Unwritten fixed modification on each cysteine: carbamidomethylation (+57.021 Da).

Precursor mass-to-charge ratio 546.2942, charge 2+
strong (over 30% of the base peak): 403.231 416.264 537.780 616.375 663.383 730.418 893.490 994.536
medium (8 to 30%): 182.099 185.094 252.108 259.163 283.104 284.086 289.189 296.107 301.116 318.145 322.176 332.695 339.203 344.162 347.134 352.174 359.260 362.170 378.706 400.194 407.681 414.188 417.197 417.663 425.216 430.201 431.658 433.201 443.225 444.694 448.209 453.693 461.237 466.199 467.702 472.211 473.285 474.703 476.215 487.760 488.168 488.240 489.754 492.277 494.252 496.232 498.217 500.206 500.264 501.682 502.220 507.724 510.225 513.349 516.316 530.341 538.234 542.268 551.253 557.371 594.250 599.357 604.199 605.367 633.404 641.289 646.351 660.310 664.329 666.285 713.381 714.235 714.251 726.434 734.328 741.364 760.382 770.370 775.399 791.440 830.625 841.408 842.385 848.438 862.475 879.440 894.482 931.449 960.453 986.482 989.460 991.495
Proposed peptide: PTYNSILQR
Match confidence: secure
PTMs: none
Formula: C48H78N14O15
Calculated monoisotopic mass: 1090.5771 Da
Error: -3.0 ppm
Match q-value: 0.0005
Protein's organism: Acetivibrio thermocellus
Measured neutral mass: 1090.574 Da
Peptide ends: one end was not made by the enzyme
Residues whose order the peaks leave open: S5-I6, L7-R9
Fragment annotation: 416.264: y3, 616.375: y5, 730.418: y6, 893.490: y7, 994.536: y8, 362.170: b3, 476.215: b4, 599.357: y5-17, 713.381: y6-17, 344.162: b3-18, 537.780: precursor-17^2

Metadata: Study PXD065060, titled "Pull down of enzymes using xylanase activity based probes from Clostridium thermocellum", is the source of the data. The sample under study is from Acetivibrio thermocellus DSM 2360. Activity-based probe pull-down of xylanases from Clostridium thermocellum secretome grown on cellobiose. Secretomes were reacted with biotinylated probes 1-6-Bio or DMSO control, enriched on streptavidin beads and analysed by quantitative proteomics. Experimental condition: strain: DSM 2360; material: secretome; medium: MTC medium with cellobiose. Proteins were proteolysed with trypsin. The mass spectrometer was timsTOF HT.